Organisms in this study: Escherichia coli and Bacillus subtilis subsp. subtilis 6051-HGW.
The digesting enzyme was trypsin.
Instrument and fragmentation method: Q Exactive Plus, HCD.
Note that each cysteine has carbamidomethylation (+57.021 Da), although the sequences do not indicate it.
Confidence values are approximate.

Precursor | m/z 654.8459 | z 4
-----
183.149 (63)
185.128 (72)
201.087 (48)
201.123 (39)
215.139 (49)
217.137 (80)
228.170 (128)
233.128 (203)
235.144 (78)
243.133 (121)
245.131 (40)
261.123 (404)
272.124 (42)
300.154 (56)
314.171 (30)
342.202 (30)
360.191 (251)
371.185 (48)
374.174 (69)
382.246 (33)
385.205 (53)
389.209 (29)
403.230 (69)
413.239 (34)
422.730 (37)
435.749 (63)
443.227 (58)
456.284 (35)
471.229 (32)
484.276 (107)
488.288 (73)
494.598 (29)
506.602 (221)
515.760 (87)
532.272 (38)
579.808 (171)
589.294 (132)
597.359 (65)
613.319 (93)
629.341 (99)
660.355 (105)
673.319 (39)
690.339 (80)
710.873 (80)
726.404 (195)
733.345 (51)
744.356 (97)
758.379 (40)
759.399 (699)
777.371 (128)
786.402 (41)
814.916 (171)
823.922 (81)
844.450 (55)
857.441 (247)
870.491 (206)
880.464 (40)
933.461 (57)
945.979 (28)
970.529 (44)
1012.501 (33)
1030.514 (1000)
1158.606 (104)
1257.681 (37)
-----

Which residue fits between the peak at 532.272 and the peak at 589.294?
The peaks are 57.022 apart, matching glycine (G) with residue mass 57.021.

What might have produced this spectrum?
LAAEVLEMIEPYVKPGVSTGELDR (confident, 99%)

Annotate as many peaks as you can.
{"b2": 185.13, "AE internal": 201.09, "LE-28 internal": 215.14, "MI-28 internal": 217.14, "a3": 228.17, "PY-28 internal": 233.13, "LE internal": 243.13, "MI internal": 245.13, "PY internal": 261.12, "AAE internal": 272.12, "AEV internal": 300.15, "EVL internal": 342.20, "PYV internal": 360.19, "LEM internal": 374.17, "VKPG internal": 382.25, "b4": 385.21, "y3": 403.23, "AEVL internal": 413.24, "a5": 456.28, "MIEP internal": 471.23, "b5": 484.28, "PYVK internal": 488.29, "y14(3+)": 506.60, "y10(2+)": 515.76, "y4": 532.27, "y11(2+)": 579.81, "y5": 589.29, "b6": 597.36, "y12(2+)": 629.34, "y6-17": 673.32, "y6": 690.34, "y13(2+)": 710.87, "b7": 726.40, "y14(2+)": 759.40, "y7": 777.37, "y15-18(2+)": 814.92, "y15(2+)": 823.92, "b8": 857.44, "y16(2+)": 880.46, "y9": 933.46, "y17(2+)": 945.98, "b9": 970.53, "y10-18": 1012.50, "y10": 1030.51, "y11": 1158.61, "y12": 1257.68}

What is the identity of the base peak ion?
The peak at m/z 1030.514 belongs to y10, i.e. the last 10 residues (PGVSTGELDR), charge 1+.

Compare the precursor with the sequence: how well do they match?
Compared with the calculated m/z (654.8452), the error amounts to +1.1 ppm.